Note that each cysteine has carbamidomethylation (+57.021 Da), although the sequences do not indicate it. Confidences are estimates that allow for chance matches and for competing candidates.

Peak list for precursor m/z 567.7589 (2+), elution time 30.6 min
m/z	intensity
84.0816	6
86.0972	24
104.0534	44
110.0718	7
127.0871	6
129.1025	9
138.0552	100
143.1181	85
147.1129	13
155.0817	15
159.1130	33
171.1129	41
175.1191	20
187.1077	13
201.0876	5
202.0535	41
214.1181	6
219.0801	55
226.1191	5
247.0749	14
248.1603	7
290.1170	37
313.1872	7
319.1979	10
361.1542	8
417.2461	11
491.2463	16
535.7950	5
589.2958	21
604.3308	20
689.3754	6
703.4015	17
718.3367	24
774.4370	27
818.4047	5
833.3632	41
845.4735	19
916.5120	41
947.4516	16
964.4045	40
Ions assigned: y1 = 175.12, y3 = 417.25, y5 = 589.30, y6 = 718.34, y7 = 833.36, y8 = 964.40, b2 = 171.11, a2 = 143.12, immonium L/I = 86.10, immonium M = 104.05
Candidate peptides:
#1 AVMDEGDLER	99%
Modifications: none | Chemical formula: C45H75N13O19S | Calculated mass: 1133.5023 Da | Share of listed intensity explained: 38% | Bond coverage: 6 of 9 | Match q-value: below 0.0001 | From protein: UDP-N-acetylmuramate--L-alanine ligase (murC, A1BAL4) | Organism: Paracoccus denitrificans
Likely also present: AM[Oxidation]AAAVLGDATK/2 at m/z 567.80, with y1 = 147.11, b2 = 219.08, y2 = 248.16, b3 = 290.12, y3 = 319.20, b4 = 361.15, y5 = 491.25, y6 = 604.33, y7 = 703.40, y8 = 774.44, y9 = 845.47, y10 = 916.51

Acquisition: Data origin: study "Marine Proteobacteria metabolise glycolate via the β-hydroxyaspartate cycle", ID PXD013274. The sample was taken from Paracoccus denitrificans PD1222. Sample conditions: strain: PD1222; material: cells; time: mid-exponential phase; extract: SDS lysate, tryptic peptides (SP3). Digestion of the proteins employed trypsin. The instrument used was Q Exactive.